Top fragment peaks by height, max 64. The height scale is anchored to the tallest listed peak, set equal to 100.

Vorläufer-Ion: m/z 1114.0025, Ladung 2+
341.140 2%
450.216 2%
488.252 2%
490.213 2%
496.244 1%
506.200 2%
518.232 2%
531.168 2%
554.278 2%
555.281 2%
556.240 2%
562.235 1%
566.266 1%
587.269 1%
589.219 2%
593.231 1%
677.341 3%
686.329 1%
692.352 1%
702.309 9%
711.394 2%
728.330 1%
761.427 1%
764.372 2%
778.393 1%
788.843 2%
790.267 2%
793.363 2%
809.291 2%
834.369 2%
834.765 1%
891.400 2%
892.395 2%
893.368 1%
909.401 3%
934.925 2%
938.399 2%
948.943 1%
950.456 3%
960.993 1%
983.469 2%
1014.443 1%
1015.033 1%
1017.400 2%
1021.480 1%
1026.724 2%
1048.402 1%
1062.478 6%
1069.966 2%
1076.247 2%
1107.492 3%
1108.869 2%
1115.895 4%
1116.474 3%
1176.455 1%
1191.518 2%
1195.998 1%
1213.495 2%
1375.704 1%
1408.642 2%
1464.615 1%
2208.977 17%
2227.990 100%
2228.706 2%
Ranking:
#1 GETAM(+15.99)TINGPW(+31.99)AWSNIDTSK (prob. 0.40)
Observed mass: 2225.990 Da
Interpreted peaks:
341.140 2% b(4)-H2O
450.216 2% y(4)
488.252 2% unassigned
490.213 2% unassigned
496.244 1% unassigned
506.200 2% b(5)
518.232 2% unassigned
531.168 2% unassigned
554.278 2% unassigned
555.281 2% unassigned
556.240 2% unassigned
562.235 1% unassigned
566.266 1% unassigned
587.269 1% unassigned
589.219 2% b(6)-H2O
593.231 1% unassigned
677.341 3% y(6)
686.329 1% unassigned
692.352 1% unassigned
702.309 9% b(7)-H2O
711.394 2% unassigned
728.330 1% unassigned
761.427 1% unassigned
764.372 2% y(7)
778.393 1% unassigned
788.843 2% unassigned
790.267 2% unassigned
793.363 2% unassigned
809.291 2% unassigned
834.369 2% b(8)
834.765 1% unassigned
891.400 2% b(9)
892.395 2% unassigned
893.368 1% unassigned
909.401 3% unassigned
934.925 2% y(16)^2+
938.399 2% unassigned
948.943 1% unassigned
950.456 3% y(8)
960.993 1% unassigned
983.469 2% unassigned
1014.443 1% unassigned
1015.033 1% unassigned
1017.400 2% unassigned
1021.480 1% y(9)
1026.724 2% unassigned
1048.402 1% unassigned
1062.478 6% unassigned
1069.966 2% unassigned
1076.247 2% unassigned
1107.492 3% unassigned
1108.869 2% unassigned
1115.895 4% unassigned
1116.474 3% unassigned
1176.455 1% unassigned
1191.518 2% unassigned
1195.998 1% unassigned
1213.495 2% unassigned
1375.704 1% unassigned
1408.642 2% unassigned
1464.615 1% unassigned
2208.977 17% unassigned
2227.990 100% unassigned
2228.706 2% unassigned

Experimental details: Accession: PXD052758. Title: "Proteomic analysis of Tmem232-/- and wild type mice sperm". Derived from Mus musculus. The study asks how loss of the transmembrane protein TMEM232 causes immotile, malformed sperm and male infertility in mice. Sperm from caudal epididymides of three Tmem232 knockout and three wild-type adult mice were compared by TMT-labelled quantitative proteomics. The sample: material: sperm from caudal epididymis; time: 8 weeks old; multiplexed genotypes: Tmem232 knockout and wild type. The sample was digested using trypsin. The spectra were recorded on timsTOF Pro. Fragment peaks have been charge-reduced to 1+ wherever their charge could be determined.